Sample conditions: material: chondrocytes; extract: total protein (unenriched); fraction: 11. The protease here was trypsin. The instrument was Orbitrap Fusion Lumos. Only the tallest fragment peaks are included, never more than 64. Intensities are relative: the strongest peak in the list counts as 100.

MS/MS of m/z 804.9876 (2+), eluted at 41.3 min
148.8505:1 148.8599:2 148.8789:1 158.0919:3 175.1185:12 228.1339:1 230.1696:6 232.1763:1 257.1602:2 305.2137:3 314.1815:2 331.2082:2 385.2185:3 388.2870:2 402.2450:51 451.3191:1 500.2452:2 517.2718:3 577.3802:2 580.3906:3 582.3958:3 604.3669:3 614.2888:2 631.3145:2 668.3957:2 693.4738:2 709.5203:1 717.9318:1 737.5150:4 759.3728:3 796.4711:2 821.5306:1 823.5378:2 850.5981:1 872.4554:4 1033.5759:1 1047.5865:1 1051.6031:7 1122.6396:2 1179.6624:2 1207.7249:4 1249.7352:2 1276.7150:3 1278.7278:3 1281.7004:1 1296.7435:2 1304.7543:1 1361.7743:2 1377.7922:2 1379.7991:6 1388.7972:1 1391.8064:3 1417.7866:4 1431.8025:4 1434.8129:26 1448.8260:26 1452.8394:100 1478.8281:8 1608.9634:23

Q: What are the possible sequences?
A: [+304.2071]-K[+304.2071]IQNDAGVR
Conf.: confident, 99%
Also possible: none found

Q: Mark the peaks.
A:
y4: 402.2450
precursor: 1608.9634
y1: 175.1185
y8: 872.4554
b1: 737.5150
b5: 1207.7249
intact tag: 305.2137
y4-NH3: 385.2185
b5 2+: 604.3669
y5: 517.2718
y1-NH3: 158.0919
y7: 759.3728
y6-NH3: 614.2888
y3: 331.2082
precursor-NH3 2+: 796.4711
b7 2+: 668.3957
y6: 631.3145
y3-NH3: 314.1815
y5-NH3: 500.2452
y2-NH3: 257.1602
b2: 850.5981
a1: 709.5203
AGV internal: 228.1339
b8 2+: 717.9318

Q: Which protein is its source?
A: Far upstream element-binding protein 1 (Fubp1, Q91WJ8), residues 296 to 304 (not unique: other genes encoding it, 2).

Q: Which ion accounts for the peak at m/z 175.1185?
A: Ion y1 is the peak at m/z 175.1185: the last residue (R), charge 1+.

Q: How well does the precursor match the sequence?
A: Calculation gives m/z 804.9875, hence an error of +0.1 ppm.

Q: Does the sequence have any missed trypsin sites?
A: The number of missed sites is 1: after K1.